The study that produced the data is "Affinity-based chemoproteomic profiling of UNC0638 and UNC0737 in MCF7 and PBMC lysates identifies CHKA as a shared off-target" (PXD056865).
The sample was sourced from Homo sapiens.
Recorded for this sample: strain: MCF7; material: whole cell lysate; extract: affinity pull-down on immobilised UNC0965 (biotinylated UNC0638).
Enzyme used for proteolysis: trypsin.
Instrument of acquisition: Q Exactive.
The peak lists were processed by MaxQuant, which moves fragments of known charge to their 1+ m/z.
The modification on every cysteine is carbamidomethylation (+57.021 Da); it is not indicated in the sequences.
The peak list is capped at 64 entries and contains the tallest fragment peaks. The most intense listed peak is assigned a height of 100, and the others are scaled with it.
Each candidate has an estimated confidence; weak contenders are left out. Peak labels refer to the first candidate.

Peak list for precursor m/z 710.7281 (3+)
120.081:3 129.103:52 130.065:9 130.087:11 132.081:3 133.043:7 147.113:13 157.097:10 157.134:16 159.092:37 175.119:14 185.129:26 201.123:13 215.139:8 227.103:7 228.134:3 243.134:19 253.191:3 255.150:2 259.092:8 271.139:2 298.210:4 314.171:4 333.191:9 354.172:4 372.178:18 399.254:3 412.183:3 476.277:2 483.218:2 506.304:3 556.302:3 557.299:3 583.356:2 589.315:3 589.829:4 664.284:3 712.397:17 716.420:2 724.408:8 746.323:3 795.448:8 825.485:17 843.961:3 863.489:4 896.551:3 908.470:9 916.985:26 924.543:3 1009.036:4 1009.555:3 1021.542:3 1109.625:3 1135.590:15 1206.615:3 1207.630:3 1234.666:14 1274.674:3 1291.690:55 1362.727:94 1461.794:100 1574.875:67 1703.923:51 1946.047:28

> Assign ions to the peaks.
175.119 (y1 +R) | 476.277 (y8 2+) | 1234.666 (y11 +GPE) | 1291.690 (y12 +G) | 1362.727 (y13 +A) | 1461.794 (y14 +V) | 1574.875 (y15 +L) | 1703.923 (y16 +E) | 916.985 (y17 2+ +E) | 1946.047 (y18 +L) | 1009.036 (y19 2+ +A) | 185.129 (b2 +LA) | 298.210 (b3 +L) | 556.302 (b5 +EE) | 716.420 (y6-NH3) | 863.489 (y7-NH3) | 1274.674 (y12-NH3) | 843.961 (y16-NH3 2+) | 908.470 (y17-NH3 2+) | 157.134 (a2) | 215.139 (int. LE-CO) | 227.103 (int. PE) | 228.134 (int. VAG) | 243.134 (int. LE) | 259.092 (int. EE) | 314.171 (int. ALE) | 372.178 (int. LEE) | 120.081 (Imm-F)

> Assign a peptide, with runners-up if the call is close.
LALEELVAGGPEAFAAFLRR [98%]

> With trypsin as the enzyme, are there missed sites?
1 missed, following R19.

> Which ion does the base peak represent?
m/z 1461.794 is identified as y14, representing the last 14 residues (VAGGPEAFAAFLRR), charge 1+.

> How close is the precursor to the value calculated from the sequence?
Calc. m/z 710.7284, error -0.4 ppm.

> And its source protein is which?
Protein FAM83D (FAM83D, Q9H4H8), residues 34 to 53.